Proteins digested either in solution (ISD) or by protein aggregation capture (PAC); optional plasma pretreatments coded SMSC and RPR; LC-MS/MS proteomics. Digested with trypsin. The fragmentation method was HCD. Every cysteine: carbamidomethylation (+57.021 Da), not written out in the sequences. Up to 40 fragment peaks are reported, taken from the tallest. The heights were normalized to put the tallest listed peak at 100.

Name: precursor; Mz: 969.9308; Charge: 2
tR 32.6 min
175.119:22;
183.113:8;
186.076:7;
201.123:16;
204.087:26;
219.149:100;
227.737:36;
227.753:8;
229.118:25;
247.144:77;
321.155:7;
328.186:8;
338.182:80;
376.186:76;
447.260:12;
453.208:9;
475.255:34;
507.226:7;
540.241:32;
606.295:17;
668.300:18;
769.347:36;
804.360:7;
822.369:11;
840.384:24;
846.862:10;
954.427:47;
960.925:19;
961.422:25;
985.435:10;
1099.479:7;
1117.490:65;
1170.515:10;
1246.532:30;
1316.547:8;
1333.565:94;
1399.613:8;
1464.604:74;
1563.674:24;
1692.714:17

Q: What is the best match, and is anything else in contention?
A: FVEVMSEYNATQSDYR
Estimated confidence: 99%

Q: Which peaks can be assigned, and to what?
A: 219.149 [a2], 1333.565 [y11], 338.182 [y2], 247.144 [b2], 376.186 [b3], 1464.604 [y12], 1117.490 [y9], 954.427 [y8], 769.347 [y6], 475.255 [b4], 540.241 [y4], 1246.532 [y10], 961.422 [precursor-NH3++], 229.118 [int. VE], 840.384 [y7], 1563.674 [y13], 175.119 [y1], 960.925 [precursor-H2O++], 668.300 [y5], 606.295 [b5], 1692.714 [y14], 201.123 [int. VE-CO], 447.260 [a4], 822.369 [b7], 985.435 [b8], 1170.515 [b10], 846.862 [y14++], 453.208 [y3], 1316.547 [y11-NH3], 328.186 [int. VEV], 1399.613 [b12], 804.360 [b7-H2O], 1099.479 [b9], 321.155 [y2-NH3]

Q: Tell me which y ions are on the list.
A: y1, y2, y3, y4, y5, y6, y7, y8, y9, y10, y11, y12, y13 and y14.

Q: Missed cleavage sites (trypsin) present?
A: There are none.

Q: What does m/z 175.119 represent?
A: The ion y1 accounts for m/z 175.119: the last residue (R), charge 1+.